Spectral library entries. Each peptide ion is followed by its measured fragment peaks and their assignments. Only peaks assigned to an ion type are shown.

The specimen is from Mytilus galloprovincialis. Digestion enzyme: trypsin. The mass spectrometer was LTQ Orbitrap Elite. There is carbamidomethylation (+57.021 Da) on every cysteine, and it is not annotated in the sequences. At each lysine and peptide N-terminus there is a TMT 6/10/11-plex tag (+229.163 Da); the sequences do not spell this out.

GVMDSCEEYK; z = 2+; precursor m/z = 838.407
230.1703 → 100 whole tag
259.1972 → 13 a1
287.1912 → 31 b1
358.2653 → 22 a2
376.2768 → 23 y1
386.2610 → 23 b2
517.3002 → 14 b3
539.3375 → 11 y2
632.3288 → 44 b4
668.3832 → 15 y3
851.3947 → 13 a6
879.3904 → 19 b6
1137.4797 → 13 b8
Estimated probability: 0.99

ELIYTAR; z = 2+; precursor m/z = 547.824
136.0755 → 60 Y immonium
158.0922 → 24 y1-NH3
175.1187 → 97 y1
229.1293 → 23 y2-NH3
230.1698 → 87 whole tag
246.1557 → 11 y2
330.1766 → 9 y3-NH3
331.2175 → 27 a1
359.2122 → 57 b1
444.3014 → 18 a2
472.2960 → 100 b2
510.2663 → 14 y4
557.3837 → 15 a3
585.3803 → 84 b3
623.3505 → 11 y5
736.4349 → 23 y6
748.4447 → 33 b4
849.4910 → 9 b5
1094.6404 → 34 precursor
Estimated probability: 0.99

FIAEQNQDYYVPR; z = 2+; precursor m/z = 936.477
136.0754 → 26 Y immonium
175.1186 → 15 y1
230.1699 → 100 whole tag
255.1449 → 31 y2-NH3
272.1714 → 30 y2
349.2432 → 25 a1
377.2379 → 43 b1
462.3274 → 7 a2
490.3215 → 23 b2
561.3590 → 20 b3
690.4008 → 27 b4
697.3655 → 45 y5
818.4597 → 15 b5
1175.5853 → 22 b8
1182.5424 → 10 y9
1382.6187 → 16 y11
Estimated probability: 0.99

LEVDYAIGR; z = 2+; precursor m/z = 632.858
136.0755 → 61 Y immonium
158.0920 → 16 y1-NH3
175.1190 → 42 y1
215.1135 → 15 y2-NH3
230.1698 → 91 whole tag
232.1400 → 19 y2
315.2587 → 13 a1
328.1967 → 9 y3-NH3
343.2540 → 17 b1
344.1443 → 9 internal EVD
350.1347 → 14 internal DYA
416.2615 → 11 y4
472.2970 → 30 b2
571.3656 → 11 b3
579.3243 → 86 y5
686.3915 → 100 b4
793.4220 → 14 y7
821.4652 → 15 a5
849.4548 → 44 b5
892.4971 → 9 a6
920.4889 → 21 b6
922.4647 → 16 y8
Estimated probability: 0.99